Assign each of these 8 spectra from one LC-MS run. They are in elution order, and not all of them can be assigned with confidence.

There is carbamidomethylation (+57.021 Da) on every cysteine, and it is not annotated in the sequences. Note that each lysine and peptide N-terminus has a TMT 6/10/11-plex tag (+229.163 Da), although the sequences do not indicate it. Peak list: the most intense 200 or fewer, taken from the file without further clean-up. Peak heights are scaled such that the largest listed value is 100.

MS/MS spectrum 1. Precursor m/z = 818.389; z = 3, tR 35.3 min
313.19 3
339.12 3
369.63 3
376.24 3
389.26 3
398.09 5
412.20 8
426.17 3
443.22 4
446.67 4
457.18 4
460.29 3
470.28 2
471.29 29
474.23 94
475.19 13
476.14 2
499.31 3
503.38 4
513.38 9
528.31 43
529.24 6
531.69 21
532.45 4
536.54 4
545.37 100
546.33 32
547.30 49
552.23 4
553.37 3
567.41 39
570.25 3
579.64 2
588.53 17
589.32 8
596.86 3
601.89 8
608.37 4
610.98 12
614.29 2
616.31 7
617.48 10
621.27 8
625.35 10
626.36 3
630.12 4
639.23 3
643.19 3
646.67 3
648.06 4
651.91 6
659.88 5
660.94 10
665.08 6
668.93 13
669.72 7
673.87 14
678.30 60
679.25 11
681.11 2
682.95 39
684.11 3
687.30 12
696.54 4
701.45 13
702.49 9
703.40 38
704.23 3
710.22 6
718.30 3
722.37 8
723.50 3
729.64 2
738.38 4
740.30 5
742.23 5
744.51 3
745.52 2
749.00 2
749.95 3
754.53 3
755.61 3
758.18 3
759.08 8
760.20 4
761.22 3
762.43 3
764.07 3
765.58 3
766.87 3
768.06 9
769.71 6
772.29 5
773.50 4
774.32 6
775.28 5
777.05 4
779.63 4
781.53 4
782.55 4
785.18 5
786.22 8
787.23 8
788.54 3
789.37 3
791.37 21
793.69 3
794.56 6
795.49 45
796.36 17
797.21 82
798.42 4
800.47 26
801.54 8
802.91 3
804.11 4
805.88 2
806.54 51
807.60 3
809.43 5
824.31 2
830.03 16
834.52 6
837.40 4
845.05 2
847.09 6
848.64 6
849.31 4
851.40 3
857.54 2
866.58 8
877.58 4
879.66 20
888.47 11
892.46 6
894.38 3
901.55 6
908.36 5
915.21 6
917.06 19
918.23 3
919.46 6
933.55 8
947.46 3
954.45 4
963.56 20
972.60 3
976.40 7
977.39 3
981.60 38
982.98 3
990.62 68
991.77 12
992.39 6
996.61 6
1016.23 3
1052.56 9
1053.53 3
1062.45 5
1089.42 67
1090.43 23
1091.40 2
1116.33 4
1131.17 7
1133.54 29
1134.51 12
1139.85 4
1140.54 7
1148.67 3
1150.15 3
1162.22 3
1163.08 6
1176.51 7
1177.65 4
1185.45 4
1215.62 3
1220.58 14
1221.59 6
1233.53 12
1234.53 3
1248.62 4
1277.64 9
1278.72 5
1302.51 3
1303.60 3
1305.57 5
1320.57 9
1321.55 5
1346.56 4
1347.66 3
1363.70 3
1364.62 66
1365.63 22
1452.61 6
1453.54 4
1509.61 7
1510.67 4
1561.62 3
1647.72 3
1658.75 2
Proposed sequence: GP(ox)AGPP(ox)GPP(ox)GASGSP(ox)GLQGM(ox)P(ox)GER
ID confidence: 65%
Neutral mass: 2452.145 Da
Peak identities:
474.23 y4
621.27 y5
678.30 y6
806.54 y7
919.46 y8
976.40 y9
1089.42 y10
545.37 y10^2
1176.51 y11
1233.53 y12
617.48 y12^2
1320.57 y13
660.94 y13^2
1561.62 y16
1658.75 y17
830.03 y17^2
963.56 y20^2
471.29 b3
528.31 b4
625.35 b5
738.38 b6
795.49 b7
892.46 b8
1062.45 b10
1133.54 b11
567.41 b11^2
1220.58 b12
610.98 b12^2
1277.64 b13
1364.62 b14
682.95 b14^2
768.06 b16^2
888.47 b18^2
917.06 b19^2
990.62 b20^2
687.30 y14-H2O^2
673.87 b14-H2O^2
759.08 b16-H2O^2
879.66 b18-H2O^2
981.60 b20-H2O^2
475.19 y4 13C
529.24 b4 13C
626.36 b5 13C
679.25 y6 13C
796.36 b7 13C
807.60 y7 13C
977.39 y9 13C
1090.43 y10 13C
1134.51 b11 13C
1177.65 y11 13C
1221.59 b12 13C
1234.53 y12 13C
1278.72 b13 13C
1321.55 y13 13C
1365.63 b14 13C

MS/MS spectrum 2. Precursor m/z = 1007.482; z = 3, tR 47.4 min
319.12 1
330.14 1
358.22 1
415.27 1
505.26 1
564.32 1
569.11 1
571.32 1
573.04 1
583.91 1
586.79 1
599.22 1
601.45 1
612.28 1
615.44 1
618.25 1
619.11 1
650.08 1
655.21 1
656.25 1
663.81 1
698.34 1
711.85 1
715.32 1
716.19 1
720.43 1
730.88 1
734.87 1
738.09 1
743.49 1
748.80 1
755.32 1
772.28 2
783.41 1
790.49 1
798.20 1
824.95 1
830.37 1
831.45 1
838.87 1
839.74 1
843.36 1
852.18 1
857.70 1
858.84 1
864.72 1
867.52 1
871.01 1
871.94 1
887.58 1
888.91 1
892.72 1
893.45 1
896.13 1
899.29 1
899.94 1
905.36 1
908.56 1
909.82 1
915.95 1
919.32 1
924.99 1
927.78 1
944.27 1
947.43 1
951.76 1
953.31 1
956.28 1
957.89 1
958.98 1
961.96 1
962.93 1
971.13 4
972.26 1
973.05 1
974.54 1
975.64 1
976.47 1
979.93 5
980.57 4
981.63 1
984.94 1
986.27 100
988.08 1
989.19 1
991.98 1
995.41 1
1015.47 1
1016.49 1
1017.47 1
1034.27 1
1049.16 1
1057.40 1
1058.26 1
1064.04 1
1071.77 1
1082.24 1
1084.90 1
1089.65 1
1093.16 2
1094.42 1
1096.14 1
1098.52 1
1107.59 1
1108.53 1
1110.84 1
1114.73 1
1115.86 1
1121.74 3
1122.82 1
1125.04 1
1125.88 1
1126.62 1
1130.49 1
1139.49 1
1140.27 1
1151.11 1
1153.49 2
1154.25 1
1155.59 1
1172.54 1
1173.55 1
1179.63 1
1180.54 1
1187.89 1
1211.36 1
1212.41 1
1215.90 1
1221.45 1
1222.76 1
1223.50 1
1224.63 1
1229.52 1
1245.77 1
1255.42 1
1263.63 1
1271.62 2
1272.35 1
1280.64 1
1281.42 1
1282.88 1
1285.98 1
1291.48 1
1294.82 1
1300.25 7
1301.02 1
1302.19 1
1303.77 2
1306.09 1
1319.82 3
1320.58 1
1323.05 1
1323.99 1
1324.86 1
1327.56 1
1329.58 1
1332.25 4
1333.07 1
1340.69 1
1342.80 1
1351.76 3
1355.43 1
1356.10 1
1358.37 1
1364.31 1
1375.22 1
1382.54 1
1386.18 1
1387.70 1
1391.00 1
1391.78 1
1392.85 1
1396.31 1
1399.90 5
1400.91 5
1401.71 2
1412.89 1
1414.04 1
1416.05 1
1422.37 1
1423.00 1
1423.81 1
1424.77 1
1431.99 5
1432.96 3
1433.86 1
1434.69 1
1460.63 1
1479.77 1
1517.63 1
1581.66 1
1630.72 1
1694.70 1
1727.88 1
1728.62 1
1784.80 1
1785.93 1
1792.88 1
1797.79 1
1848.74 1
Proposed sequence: QGPSGSSGERGPP(ox)GPM(ox)GPP(ox)GLAGPP(ox)GESGR
ID confidence: 15%
Other candidates: QGPSGSSGERGPP(ox)GP(ox)MGPP(ox)GLAGPP(ox)GESGR [5%]; QGPSGSSGERGP(ox)P(ox)GPMGPP(ox)GLAGPP(ox)GESGR [5%]
The fragments leave the site open.
Neutral mass: 3019.424 Da
Peak identities for the first candidate:
1332.25 y29^2
1153.49 b23^2
1351.76 b27^2

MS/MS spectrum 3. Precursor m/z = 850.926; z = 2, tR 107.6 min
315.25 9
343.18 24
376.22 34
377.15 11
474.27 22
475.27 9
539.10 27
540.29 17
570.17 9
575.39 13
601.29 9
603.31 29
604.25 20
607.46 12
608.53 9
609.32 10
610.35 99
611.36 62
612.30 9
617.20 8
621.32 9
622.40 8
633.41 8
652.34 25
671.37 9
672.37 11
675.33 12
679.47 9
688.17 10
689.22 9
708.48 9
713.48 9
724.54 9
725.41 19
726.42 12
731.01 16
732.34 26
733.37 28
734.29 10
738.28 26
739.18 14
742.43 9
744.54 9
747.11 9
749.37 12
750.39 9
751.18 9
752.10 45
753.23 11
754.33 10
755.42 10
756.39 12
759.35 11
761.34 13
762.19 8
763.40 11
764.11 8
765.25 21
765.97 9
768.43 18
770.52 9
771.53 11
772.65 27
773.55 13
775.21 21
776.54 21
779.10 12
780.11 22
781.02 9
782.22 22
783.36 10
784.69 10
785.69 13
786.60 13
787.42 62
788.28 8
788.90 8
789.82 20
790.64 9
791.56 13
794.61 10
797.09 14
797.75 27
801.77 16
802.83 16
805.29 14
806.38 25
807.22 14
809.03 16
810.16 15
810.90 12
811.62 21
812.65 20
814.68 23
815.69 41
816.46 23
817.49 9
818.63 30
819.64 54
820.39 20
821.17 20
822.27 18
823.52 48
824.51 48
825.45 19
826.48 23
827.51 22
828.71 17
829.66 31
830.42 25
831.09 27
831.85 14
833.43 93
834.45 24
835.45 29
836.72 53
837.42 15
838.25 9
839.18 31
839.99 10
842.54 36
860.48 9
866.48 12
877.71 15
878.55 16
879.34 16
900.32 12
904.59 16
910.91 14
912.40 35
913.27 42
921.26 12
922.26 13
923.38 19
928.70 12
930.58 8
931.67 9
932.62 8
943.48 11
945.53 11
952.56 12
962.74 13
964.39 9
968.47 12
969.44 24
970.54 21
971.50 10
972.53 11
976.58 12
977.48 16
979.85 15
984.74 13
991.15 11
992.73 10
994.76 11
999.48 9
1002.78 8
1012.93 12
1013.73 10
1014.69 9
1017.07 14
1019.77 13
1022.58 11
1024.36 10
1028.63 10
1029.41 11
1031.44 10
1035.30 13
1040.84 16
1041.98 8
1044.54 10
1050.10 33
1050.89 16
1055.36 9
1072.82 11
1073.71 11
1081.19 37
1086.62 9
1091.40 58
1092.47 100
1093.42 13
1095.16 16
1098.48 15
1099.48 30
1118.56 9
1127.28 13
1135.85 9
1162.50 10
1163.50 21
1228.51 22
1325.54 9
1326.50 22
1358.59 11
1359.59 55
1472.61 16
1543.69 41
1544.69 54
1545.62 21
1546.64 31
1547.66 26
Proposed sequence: LMEEDEDAYK
ID confidence: 99%
Neutral mass: 1699.837 Da
Peak identities:
376.22 y1
610.35 y3
725.41 y4
969.44 y6
1098.48 y7
1358.59 y9
343.18 b1
474.27 b2
603.31 b3
732.34 b4
1091.40 b7
1162.50 b8
1325.54 b9
315.25 a1
575.39 a3
377.15 y1 13C
475.27 b2 13C
726.42 y4 13C

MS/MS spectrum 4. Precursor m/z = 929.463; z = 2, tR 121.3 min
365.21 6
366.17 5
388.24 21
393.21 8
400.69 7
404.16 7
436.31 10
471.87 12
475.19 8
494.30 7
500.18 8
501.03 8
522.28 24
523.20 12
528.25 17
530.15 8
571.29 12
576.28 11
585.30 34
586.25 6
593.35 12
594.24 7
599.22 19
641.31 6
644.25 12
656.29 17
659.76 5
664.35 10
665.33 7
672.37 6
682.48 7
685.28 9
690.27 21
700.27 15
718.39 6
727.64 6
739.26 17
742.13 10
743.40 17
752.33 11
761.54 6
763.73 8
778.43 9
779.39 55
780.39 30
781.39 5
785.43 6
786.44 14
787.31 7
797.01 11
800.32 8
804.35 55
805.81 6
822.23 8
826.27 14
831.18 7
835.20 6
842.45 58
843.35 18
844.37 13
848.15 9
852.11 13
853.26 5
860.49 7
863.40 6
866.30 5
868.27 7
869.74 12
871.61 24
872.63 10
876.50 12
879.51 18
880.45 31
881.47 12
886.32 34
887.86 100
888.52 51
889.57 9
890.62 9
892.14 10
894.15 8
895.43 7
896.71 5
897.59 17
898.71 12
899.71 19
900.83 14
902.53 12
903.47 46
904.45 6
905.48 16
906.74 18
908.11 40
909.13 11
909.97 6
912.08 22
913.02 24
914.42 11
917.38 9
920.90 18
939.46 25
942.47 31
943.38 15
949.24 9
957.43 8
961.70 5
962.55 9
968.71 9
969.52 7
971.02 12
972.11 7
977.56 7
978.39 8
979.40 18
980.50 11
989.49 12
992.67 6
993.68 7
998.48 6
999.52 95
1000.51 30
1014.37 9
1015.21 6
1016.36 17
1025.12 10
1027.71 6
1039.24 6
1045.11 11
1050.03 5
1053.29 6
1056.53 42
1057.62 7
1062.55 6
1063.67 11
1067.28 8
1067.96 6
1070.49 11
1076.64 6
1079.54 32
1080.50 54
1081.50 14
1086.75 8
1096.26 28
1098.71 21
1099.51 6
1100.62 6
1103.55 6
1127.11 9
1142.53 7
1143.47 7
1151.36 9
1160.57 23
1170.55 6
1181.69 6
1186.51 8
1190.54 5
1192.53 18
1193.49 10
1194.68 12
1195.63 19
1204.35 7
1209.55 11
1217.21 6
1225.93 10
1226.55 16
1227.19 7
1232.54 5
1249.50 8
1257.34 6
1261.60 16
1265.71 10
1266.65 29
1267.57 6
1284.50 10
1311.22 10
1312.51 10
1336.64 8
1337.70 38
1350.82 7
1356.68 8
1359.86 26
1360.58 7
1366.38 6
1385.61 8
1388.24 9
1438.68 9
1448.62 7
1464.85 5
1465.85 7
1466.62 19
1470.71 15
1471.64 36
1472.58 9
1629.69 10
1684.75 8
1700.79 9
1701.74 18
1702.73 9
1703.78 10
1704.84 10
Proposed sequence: YEAADTVTQFDNVR
ID confidence: 85%
Neutral mass: 1856.911 Da
Peak identities:
388.24 y3
778.43 y6
879.51 y7
978.39 y8
1079.54 y9
1194.68 y10
1265.71 y11
1336.64 y12
393.21 b1
522.28 b2
593.35 b3
664.35 b4
779.39 b5
880.45 b6
979.40 b7
1080.50 b8
1470.71 b11
1448.62 y13-NH3
1190.54 b9-H2O
1337.70 b10-H2O
365.21 a1
494.30 a2
780.39 b5 13C
881.47 b6 13C
980.50 b7 13C
1081.50 b8 13C

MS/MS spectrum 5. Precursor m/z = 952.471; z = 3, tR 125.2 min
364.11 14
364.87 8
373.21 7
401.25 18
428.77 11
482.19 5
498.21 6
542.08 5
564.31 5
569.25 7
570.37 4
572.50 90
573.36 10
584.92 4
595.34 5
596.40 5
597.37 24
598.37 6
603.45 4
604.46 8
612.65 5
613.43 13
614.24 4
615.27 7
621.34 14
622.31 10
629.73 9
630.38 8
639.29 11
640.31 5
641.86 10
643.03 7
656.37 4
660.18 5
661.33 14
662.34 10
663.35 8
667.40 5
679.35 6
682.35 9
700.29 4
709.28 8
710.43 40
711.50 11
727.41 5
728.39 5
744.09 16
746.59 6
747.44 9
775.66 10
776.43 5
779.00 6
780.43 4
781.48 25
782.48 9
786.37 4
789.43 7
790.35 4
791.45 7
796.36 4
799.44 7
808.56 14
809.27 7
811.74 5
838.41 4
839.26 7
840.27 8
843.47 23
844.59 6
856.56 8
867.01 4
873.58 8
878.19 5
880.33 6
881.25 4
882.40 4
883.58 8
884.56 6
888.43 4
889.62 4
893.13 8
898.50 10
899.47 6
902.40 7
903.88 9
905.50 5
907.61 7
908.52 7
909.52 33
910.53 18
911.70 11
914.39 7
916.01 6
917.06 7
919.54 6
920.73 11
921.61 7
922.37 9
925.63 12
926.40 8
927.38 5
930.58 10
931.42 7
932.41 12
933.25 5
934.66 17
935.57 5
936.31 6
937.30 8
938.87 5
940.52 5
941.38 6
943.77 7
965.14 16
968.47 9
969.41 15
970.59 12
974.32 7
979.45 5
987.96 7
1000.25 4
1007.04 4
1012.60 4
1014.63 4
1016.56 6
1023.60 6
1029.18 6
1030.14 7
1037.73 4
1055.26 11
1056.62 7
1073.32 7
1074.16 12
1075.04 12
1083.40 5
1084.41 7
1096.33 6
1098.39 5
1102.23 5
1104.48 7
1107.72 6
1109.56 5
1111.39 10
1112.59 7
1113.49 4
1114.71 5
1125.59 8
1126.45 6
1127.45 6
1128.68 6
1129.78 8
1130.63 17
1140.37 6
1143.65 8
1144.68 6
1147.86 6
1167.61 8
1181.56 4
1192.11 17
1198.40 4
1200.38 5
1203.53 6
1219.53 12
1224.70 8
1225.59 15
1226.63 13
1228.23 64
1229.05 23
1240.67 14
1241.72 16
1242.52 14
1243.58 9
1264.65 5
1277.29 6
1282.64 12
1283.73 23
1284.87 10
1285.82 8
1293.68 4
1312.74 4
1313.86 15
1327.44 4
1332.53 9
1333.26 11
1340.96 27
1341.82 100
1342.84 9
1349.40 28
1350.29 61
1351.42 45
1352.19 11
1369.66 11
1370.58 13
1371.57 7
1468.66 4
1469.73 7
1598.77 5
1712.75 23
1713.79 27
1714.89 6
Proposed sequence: GNPVIAQW(ox)EEVEDASEEAPLRDR
ID confidence: 90%
Neutral mass: 2854.391 Da
Peak identities:
656.37 y5
727.41 y6
856.56 y7
428.77 y7^2
1143.65 y10
572.50 y10^2
629.73 y11^2
744.09 y13^2
808.56 y14^2
1228.23 y21^2
401.25 b2
498.21 b3
597.37 b4
710.43 b5
781.48 b6
909.52 b7
1240.67 b9
1369.66 b10
1712.75 b13
1283.73 b21^2
838.41 y7-H2O
968.47 y8-NH3
1125.59 y10-H2O
1370.58 y12-NH3
373.21 a2
598.37 b4 13C
711.50 b5 13C
782.48 b6 13C
910.53 b7 13C
1126.45 y10-H2O 13C
1144.68 y10 13C
1371.57 y12-NH3 13C
1713.79 b13 13C

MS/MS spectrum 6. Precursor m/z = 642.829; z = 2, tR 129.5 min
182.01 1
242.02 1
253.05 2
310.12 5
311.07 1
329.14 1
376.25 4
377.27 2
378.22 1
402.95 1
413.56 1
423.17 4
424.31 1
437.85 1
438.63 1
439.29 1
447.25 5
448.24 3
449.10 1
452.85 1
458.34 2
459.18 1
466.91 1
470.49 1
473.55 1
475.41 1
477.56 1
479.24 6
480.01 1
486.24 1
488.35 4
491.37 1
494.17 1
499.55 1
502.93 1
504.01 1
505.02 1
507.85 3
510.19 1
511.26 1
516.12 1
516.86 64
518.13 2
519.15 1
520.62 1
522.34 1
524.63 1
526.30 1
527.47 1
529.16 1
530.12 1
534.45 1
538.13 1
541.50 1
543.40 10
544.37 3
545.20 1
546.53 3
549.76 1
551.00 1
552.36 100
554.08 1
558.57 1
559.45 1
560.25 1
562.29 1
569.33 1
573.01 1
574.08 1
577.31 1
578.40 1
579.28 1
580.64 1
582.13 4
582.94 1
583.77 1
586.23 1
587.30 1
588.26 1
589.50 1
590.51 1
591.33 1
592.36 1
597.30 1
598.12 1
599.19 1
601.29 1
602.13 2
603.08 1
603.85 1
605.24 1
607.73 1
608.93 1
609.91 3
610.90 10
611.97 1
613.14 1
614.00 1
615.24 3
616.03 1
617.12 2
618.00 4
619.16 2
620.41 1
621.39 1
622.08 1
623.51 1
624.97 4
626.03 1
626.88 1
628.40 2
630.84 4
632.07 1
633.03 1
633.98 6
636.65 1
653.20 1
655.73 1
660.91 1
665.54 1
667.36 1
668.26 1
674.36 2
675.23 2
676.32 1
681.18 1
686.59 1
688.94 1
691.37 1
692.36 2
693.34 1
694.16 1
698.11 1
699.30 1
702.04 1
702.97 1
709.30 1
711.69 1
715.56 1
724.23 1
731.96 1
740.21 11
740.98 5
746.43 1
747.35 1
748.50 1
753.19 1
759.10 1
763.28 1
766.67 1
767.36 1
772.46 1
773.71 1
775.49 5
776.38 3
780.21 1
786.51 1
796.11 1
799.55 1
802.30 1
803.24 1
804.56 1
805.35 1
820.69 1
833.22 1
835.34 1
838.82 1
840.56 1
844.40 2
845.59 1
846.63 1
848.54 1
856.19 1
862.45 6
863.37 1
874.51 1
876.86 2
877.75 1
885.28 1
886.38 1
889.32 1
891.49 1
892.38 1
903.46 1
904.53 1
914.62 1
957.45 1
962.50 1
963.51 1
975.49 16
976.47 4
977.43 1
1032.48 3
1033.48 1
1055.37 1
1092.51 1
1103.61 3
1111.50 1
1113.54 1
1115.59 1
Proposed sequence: DITDTSIGAY
ID confidence: 90%
Neutral mass: 1283.643 Da
Peak identities:
310.12 y3
423.17 y4
775.49 b5
862.45 b6
975.49 b7
1032.48 b8
1103.61 b9
633.98 precursor-H2O^2
424.31 y4 13C
776.38 b5 13C
863.37 b6 13C
976.47 b7 13C
1033.48 b8 13C

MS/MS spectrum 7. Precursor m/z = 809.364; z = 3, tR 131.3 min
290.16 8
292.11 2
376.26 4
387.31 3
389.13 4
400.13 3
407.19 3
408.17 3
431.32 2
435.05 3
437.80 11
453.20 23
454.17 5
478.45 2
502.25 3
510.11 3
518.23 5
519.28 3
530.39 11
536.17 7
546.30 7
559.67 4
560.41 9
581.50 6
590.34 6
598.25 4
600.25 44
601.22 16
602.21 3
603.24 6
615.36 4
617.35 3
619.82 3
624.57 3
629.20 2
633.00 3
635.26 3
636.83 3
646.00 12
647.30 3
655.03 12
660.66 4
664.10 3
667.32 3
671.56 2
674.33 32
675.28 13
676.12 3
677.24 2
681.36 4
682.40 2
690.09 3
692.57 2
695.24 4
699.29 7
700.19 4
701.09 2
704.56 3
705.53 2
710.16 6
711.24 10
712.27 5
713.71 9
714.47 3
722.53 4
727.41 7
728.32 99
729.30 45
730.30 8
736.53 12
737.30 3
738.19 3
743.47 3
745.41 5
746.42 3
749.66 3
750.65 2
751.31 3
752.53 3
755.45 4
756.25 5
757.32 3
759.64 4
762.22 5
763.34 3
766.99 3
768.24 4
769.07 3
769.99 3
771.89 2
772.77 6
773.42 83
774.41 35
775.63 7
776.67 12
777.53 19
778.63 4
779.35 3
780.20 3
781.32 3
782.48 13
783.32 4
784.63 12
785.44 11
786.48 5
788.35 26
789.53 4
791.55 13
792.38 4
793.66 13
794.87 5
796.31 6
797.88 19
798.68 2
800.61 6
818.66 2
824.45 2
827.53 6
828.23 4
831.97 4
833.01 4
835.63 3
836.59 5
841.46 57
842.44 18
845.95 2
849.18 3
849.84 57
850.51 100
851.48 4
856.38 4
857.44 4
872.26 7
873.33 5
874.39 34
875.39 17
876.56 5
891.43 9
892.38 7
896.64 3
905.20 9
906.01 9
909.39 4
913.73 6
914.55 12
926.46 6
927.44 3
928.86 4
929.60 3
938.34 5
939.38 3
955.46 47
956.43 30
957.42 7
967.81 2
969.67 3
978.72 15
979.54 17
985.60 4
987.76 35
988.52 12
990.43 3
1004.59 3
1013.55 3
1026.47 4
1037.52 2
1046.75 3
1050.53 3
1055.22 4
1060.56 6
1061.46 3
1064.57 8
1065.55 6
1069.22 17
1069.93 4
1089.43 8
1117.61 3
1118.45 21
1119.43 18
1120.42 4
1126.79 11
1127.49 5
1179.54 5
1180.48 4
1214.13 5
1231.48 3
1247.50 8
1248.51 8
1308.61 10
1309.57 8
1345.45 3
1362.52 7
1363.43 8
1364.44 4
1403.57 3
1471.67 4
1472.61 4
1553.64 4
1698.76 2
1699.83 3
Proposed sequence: NSDGAVTW(kyn)DEYNIQM(ox)YDR
ID confidence: 90%
Neutral mass: 2425.070 Da
Peak identities:
290.16 y2
453.20 y3
600.25 y4
728.32 y5
841.46 y6
955.46 y7
1118.45 y8
1247.50 y9
1362.52 y10
776.67 y11^2
431.32 b2
546.30 b3
603.24 b4
674.33 b5
773.42 b6
874.39 b7
437.80 b7^2
1064.57 b8
1179.54 b9
1308.61 b10
655.03 b10^2
1471.67 b11
736.53 b11^2
793.66 b12^2
1698.76 b13
849.84 b13^2
987.76 b15^2
1069.22 b16^2
1126.79 b17^2
711.24 y5-NH3
646.00 b10-H2O^2
784.63 b12-H2O^2
905.20 b14-H2O^2
978.72 b15-H2O^2
518.23 a3
454.17 y3 13C
601.22 y4 13C
675.28 b5 13C
712.27 y5-NH3 13C
729.30 y5 13C
774.41 b6 13C
842.44 y6 13C
875.39 b7 13C
956.43 y7 13C
1065.55 b8 13C
1119.43 y8 13C
1180.48 b9 13C
1309.57 b10 13C
1472.61 b11 13C
1699.83 b13 13C

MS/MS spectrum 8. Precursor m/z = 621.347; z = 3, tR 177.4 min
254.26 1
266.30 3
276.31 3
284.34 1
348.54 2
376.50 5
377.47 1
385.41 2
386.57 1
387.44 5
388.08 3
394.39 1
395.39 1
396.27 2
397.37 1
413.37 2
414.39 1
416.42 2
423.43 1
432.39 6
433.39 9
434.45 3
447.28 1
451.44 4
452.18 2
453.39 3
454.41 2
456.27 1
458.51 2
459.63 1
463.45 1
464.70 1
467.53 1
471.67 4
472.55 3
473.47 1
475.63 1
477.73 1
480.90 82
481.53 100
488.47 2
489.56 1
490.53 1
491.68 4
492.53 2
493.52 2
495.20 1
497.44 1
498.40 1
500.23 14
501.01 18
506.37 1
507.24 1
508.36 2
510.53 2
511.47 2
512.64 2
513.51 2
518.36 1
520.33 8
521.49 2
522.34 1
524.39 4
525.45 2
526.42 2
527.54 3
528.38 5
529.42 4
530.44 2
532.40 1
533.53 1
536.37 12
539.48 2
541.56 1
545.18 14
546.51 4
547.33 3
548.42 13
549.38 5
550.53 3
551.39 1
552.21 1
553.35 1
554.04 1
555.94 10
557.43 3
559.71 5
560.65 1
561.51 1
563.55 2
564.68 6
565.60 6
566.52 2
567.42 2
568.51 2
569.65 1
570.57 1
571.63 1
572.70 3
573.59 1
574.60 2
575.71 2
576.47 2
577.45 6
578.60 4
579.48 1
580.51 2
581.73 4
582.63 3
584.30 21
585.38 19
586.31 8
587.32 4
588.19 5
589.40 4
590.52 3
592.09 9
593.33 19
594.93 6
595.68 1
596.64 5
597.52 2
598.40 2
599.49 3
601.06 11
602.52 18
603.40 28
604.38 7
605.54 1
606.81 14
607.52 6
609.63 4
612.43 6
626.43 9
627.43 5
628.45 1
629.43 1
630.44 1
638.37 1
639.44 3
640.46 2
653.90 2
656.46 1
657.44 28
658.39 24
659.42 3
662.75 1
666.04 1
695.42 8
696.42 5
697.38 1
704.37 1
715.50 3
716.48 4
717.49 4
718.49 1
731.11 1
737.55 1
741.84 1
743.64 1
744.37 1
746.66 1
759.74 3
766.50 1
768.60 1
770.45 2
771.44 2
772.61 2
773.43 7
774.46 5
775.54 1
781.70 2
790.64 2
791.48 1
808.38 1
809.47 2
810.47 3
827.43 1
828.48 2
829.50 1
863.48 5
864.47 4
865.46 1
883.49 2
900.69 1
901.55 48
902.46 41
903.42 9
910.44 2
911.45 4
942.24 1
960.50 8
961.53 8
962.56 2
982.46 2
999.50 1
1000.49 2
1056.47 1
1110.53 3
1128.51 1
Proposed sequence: ADPLFQPPAFDGK selected as M+1
ID confidence: 95%
Neutral mass: 1861.019 Da (M+1 peak)
Peak identities:
433.39 y2
548.42 y3
695.42 y4
863.48 y6
960.50 y7
480.90 y7^2
545.18 y8^2
626.43 b4
773.43 b5
901.55 b6
500.23 b7^2
584.30 b9^2
657.44 b10^2
434.45 y2 13C
549.38 y3 13C

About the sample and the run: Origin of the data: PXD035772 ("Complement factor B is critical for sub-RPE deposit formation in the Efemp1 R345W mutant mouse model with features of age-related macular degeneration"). The sample was prepared from Mus musculus. The proteins had been digested by trypsin. Spectra were recorded on Orbitrap Fusion Lumos using CID fragmentation. Fragments were measured at unit resolution, so match them within 0.5 m/z.